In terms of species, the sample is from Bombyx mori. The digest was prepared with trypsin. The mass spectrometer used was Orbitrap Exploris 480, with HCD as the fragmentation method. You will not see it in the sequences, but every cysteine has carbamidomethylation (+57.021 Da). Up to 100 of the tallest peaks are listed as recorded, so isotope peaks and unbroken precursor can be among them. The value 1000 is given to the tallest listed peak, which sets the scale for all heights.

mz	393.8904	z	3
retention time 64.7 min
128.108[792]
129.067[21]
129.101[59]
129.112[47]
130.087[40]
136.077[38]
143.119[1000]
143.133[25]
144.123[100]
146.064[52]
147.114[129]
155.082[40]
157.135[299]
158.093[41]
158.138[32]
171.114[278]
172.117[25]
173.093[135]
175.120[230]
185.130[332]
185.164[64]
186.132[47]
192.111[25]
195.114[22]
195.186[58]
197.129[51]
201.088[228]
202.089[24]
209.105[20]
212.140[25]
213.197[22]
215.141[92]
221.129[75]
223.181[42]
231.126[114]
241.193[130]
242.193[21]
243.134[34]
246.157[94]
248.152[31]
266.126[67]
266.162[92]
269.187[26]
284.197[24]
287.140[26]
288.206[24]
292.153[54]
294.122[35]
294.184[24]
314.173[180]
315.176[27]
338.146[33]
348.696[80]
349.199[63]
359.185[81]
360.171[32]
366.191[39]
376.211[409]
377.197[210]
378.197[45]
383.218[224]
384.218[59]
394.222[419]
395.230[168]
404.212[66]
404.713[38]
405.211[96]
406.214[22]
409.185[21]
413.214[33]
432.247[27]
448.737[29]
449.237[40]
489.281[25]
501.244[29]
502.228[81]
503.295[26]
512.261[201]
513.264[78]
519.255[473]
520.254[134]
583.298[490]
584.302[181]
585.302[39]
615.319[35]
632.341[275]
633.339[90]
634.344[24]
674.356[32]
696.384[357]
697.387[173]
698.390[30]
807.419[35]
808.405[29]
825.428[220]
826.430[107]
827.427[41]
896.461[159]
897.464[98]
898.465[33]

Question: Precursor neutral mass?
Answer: (m/z − 1.00728) × 3 = 1178.649 Da.

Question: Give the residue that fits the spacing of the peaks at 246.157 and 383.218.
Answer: Gap: 137.061 | Match: histidine (H) | Residue mass: 137.059

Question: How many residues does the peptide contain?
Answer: Its length is 11 residues.

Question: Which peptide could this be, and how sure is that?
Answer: AVLAELAEHAR
Chance of being right: 0.99

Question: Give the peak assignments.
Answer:
* 143.119 = a2
* 583.298 = y5
* 696.384 = y6
* 171.114 = b2
* 175.120 = y1
* 383.218 = y3
* 825.428 = y7
* 512.261 = y4
* 584.302 = y5 13C
* 314.173 = internal-LAE
* 697.387 = y6 13C
* 896.461 = y8
* 826.430 = y7 13C
* 144.123 = a2 13C
* 897.464 = y8 13C
* 246.157 = y2
* 348.696 = y6^2+
* 513.264 = y4 13C
* 404.212 = y7-H2O^2+
* 349.199 = y6^2+ 13C
* 384.218 = y3 13C
* 292.153 = y5^2+
* 158.093 = y1-NH3
* 827.427 = y7 13C2
* 366.191 = y3-NH3
* 585.302 = y5 13C2
* 404.713 = y7-H2O^2+ 13C
* 807.419 = y7-H2O
* 338.146 = internal-AEH
* 898.465 = y8 13C2
* 413.214 = y7^2+
* 698.390 = y6 13C2
* 448.737 = y8^2+
* 808.405 = y7-NH3
* 315.176 = internal-LAE 13C
* 172.117 = b2 13C
* 192.111 = y3^2+
* 284.197 = b3
* 409.185 = internal-AEHA